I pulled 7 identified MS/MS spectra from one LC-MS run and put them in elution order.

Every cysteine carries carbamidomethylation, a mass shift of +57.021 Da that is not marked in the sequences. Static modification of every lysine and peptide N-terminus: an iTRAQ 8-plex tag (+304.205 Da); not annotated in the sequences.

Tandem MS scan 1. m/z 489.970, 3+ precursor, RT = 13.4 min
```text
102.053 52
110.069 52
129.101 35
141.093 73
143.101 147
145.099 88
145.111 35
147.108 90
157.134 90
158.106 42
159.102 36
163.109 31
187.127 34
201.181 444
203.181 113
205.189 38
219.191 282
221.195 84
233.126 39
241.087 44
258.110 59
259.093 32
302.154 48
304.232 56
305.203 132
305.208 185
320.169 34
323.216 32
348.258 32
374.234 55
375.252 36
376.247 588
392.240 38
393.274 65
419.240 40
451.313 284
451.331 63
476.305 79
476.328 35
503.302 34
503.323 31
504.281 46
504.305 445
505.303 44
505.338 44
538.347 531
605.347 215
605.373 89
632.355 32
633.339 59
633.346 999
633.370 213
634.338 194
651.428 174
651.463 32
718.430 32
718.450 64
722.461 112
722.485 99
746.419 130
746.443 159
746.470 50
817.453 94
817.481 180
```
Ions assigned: y1 at 451.313 | y2 at 538.347 | y3 at 651.428 | y4 at 722.461 | b1 at 376.247 | b2 at 504.305 | b3 at 633.346 | b4 at 746.443 | b5 at 817.481 | a1 at 348.258 | a2 at 476.305 | a3 at 605.347 | a4 at 718.430 | imm. E at 102.053 | tag ion at 305.208
Rank 1: AQEIALSK (prob. 99%)
Formula: C51[13C]14H114N16[15N]2O19 | Calculated mass: 1466.8918 Da | Intensity explained: 52% | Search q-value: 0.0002 | Measured neutral mass: 1466.888 Da

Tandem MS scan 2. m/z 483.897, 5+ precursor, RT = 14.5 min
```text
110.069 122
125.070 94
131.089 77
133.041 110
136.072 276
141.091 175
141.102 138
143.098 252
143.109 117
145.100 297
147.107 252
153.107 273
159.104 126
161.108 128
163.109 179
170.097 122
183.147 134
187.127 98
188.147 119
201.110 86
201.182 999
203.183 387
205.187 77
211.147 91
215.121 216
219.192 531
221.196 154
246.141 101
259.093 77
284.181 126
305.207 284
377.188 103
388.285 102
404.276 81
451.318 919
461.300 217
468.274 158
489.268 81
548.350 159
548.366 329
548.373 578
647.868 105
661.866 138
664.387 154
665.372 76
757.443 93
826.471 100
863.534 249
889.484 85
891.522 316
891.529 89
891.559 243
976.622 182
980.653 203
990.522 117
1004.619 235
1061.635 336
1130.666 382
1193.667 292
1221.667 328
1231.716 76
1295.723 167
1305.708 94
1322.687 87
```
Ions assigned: y1 at 451.318 | y2 at 548.373 | y3 at 980.653 | b1 at 468.274 | b5 at 891.529 | b6 at 1004.619 | b7 at 1061.635 | b8 at 1221.667 | b9++ at 661.866 | b9-NH3 at 1305.708 | a5 at 863.534 | a6 at 976.622 | a8 at 1193.667 | imm. C(cam) at 133.041
Rank 1: YGRPLLGCTIKPK (prob. 99%)
Formula: C89[13C]21H187N28[15N]3O26S | Calculated mass: 2414.4600 Da | Intensity explained: 30% | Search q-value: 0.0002 | Measured neutral mass: 2414.449 Da

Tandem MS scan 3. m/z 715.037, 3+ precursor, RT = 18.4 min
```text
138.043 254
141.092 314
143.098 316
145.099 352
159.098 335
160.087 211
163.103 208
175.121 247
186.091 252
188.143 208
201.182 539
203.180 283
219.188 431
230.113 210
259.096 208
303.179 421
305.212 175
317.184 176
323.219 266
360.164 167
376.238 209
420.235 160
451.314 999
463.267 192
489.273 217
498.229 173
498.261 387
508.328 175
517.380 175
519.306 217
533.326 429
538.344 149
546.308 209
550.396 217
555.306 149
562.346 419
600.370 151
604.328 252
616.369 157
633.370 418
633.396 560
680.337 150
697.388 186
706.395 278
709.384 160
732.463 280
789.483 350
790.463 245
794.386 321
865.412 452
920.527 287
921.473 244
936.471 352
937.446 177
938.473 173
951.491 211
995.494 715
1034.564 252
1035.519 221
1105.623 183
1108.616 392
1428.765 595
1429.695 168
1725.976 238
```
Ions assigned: y1 at 175.121 | y2 at 303.179 | y5 at 680.337 | y6 at 794.386 | y7 at 865.412 | y8 at 936.471 | y9 at 1035.519 | b6 at 938.473 | b7 at 995.494 | b3-H2O at 604.328 | tag ion at 305.212
Rank 1: STESTQGLVAANYVDQR (prob. 99%)
Formula: C83[13C]7H147N26[15N]O33 | Calculated mass: 2142.0860 Da | Intensity explained: 19% | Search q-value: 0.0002 | Measured neutral mass: 2142.089 Da

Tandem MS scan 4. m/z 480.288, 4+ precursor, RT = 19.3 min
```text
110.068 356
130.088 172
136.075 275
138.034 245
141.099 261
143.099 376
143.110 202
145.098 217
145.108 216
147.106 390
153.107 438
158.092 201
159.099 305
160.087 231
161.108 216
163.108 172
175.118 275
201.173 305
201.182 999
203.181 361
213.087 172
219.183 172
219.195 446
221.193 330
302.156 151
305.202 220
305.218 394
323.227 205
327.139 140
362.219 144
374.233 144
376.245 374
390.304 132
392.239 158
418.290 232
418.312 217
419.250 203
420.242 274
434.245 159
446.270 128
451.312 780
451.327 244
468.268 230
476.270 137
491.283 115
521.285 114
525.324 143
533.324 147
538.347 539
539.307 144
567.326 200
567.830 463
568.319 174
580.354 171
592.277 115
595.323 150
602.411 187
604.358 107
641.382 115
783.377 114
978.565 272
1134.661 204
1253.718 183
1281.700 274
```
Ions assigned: y1 at 451.312 | y2 at 538.347 | b1 at 418.290 | b5++ at 446.270 | b6 at 978.565 | b8 at 1134.661 | b8++ at 567.830 | b9 at 1281.700 | a1 at 390.304 | a9 at 1253.718 | imm. Y at 136.075
Rank 1: LYRPGSVGFVSK (prob. 99%)
Formula: C75[13C]14H144N22[15N]2O22 | Calculated mass: 1917.1297 Da | Intensity explained: 22% | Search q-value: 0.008 | Measured neutral mass: 1917.123 Da

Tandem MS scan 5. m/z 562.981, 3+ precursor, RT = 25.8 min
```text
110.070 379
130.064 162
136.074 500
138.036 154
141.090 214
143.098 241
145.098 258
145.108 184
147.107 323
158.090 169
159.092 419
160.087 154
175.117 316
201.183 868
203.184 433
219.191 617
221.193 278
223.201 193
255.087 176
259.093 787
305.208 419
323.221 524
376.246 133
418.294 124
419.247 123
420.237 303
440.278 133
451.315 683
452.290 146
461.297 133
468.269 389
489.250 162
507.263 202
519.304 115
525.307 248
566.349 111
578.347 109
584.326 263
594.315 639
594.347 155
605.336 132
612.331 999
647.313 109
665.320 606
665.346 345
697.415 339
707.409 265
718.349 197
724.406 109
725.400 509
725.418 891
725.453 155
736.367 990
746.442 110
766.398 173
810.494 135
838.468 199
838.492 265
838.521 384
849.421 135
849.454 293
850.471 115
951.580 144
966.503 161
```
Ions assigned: y1 at 175.117 | y7 at 665.320 | y8 at 736.367 | y9 at 849.454 | b1 at 468.269 | b2 at 525.307 | b3 at 612.331 | b4 at 725.418 | b5 at 838.492 | b6 at 951.580 | y1-NH3 at 158.090 | y5-H2O at 489.250 | y7-H2O at 647.313 | y8-H2O at 718.349 | b3-H2O at 594.315 | b4-H2O at 707.409 | a1 at 440.278 | a3 at 584.326 | a4 at 697.415 | imm. Y at 136.074
Rank 1: YGSLIIATGSSASR (prob. 99%)
Formula: C66[13C]7H123N20[15N]O24 | Calculated mass: 1685.9255 Da | Intensity explained: 40% | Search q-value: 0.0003 | Measured neutral mass: 1685.921 Da

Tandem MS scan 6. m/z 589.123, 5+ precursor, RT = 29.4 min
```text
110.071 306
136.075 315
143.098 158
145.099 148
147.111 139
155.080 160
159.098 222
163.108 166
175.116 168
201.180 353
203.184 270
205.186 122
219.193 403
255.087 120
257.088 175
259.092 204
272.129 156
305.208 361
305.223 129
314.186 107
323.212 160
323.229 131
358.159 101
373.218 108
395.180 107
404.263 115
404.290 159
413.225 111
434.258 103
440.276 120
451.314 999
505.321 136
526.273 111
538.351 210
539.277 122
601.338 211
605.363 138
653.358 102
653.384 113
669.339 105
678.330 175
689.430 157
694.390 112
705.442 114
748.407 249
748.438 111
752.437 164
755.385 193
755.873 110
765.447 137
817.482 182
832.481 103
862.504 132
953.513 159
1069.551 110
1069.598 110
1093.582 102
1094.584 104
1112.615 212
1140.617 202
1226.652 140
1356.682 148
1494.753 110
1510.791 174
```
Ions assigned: y1 at 451.314 | y3 at 694.390 | y4 at 765.447 | b1 at 404.290 | b4 at 689.430 | b6 at 817.482 | b9 at 1112.615 | b10 at 1226.652 | b13++ at 755.385 | y4-NH3 at 748.407 | b9-H2O at 1094.584 | b11-H2O++ at 669.339 | imm. H at 110.071
Rank 1: VVADAGHSANEPGIAAELVAANEK (prob. 90%)
Formula: C113[13C]14H209N35[15N]2O42 | Calculated mass: 2940.5766 Da | Intensity explained: 27% | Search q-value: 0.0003 | Measured neutral mass: 2940.579 Da

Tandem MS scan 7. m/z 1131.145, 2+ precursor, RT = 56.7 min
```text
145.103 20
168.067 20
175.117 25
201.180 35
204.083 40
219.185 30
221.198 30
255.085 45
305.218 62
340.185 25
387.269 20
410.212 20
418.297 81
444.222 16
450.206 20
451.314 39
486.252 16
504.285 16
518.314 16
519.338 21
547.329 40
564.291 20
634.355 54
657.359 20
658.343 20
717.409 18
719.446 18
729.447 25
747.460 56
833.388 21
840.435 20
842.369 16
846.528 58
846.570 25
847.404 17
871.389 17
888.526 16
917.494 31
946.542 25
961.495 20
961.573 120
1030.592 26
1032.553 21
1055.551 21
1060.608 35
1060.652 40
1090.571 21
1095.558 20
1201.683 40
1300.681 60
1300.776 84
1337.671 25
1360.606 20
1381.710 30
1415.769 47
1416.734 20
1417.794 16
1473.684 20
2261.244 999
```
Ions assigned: y1 at 175.117 | y3 at 387.269 | y9 at 917.494 | y10 at 1030.592 | y15 at 1415.769 | b1 at 418.297 | b2 at 547.329 | b4 at 747.460 | b5 at 846.528 | b7 at 1060.608 | b4-H2O at 729.447 | a2 at 519.338
Rank 1: IESLVDVGGGLGGSLSEIVR (prob. 90%)
Formula: C91[13C]7H169N26[15N]O33 | Calculated mass: 2260.2581 Da | Intensity explained: 17% | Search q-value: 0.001 | Measured neutral mass: 2260.275 Da

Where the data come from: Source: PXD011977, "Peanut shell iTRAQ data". Species sampled: Arachis hypogaea. Sample conditions: run type: fraction series; material: shell; extract: high-pH reversed-phase peptide fraction; itraq channels: mixed treatment conditions. The proteins underwent trypsin digestion. The mass spectrometer used for acquisition was TripleTOF 5600.